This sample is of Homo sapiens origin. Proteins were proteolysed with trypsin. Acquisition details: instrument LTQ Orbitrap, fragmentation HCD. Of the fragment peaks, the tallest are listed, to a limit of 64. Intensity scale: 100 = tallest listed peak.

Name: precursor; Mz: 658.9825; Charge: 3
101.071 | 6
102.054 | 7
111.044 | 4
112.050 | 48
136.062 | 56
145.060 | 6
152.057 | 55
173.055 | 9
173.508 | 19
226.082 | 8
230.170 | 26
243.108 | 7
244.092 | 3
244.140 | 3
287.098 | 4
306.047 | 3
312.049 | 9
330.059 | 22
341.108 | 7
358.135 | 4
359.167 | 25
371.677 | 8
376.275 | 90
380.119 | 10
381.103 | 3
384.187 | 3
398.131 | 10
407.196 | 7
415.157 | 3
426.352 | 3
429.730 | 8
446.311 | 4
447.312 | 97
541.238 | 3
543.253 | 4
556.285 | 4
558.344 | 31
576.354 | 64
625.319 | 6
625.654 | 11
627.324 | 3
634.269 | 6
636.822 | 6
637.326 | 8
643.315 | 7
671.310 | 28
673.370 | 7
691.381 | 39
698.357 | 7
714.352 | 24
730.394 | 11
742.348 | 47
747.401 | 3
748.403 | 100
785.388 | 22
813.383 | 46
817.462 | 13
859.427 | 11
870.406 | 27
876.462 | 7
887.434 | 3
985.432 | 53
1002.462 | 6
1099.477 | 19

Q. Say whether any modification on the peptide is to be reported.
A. Yes. To report: a TMT 6/10/11-plex tag on K17.

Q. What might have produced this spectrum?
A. DSRPSQAAGDNQGDEAK(tmt)
Estimated confidence: 0.99

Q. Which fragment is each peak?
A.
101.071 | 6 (immonium Q)
102.054 | 7 (immonium E)
111.044 | 4 (unknown)
112.050 | 48 (unknown)
136.062 | 56 (unknown)
145.060 | 6 (internal-GD-CO)
152.057 | 55 (unknown)
173.055 | 9 (internal-GD)
173.508 | 19 (unknown)
226.082 | 8 (unknown)
230.170 | 26 (tag ion)
243.108 | 7 (internal-NQ)
244.092 | 3 (internal-AGD)
244.140 | 3 (internal-SR)
287.098 | 4 (internal-GDN)
306.047 | 3 (unknown)
312.049 | 9 (unknown)
330.059 | 22 (unknown)
341.108 | 7 (unknown)
358.135 | 4 (internal-DNQ)
359.167 | 25 (b3)
371.677 | 8 (b7++)
376.275 | 90 (y1)
380.119 | 10 (unknown)
381.103 | 3 (unknown)
384.187 | 3 (internal-PSQA)
398.131 | 10 (unknown)
407.196 | 7 (b8++)
415.157 | 3 (internal-GDNQ)
426.352 | 3 (unknown)
429.730 | 8 (y6-H2O++)
446.311 | 4 (unknown)
447.312 | 97 (y2)
541.238 | 3 (b11-H2O++)
543.253 | 4 (b5)
556.285 | 4 (unknown)
558.344 | 31 (y3-H2O)
576.354 | 64 (y3)
625.319 | 6 (unknown)
625.654 | 11 (unknown)
627.324 | 3 (unknown)
634.269 | 6 (b13-NH3++)
636.822 | 6 (unknown)
637.326 | 8 (unknown)
643.315 | 7 (a6)
671.310 | 28 (b6)
673.370 | 7 (y4-H2O)
691.381 | 39 (y4)
698.357 | 7 (unknown)
714.352 | 24 (a7)
730.394 | 11 (y5-H2O)
742.348 | 47 (b7)
747.401 | 3 (unknown)
748.403 | 100 (y5)
785.388 | 22 (a8)
813.383 | 46 (b8)
817.462 | 13 (unknown)
859.427 | 11 (y6-NH3)
870.406 | 27 (b9)
876.462 | 7 (y6)
887.434 | 3 (unknown)
985.432 | 53 (b10)
1002.462 | 6 (unknown)
1099.477 | 19 (b11)

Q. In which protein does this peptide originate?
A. Thyroid hormone receptor-associated protein 3 (THRAP3, Q9Y2W1), residues 186 to 202.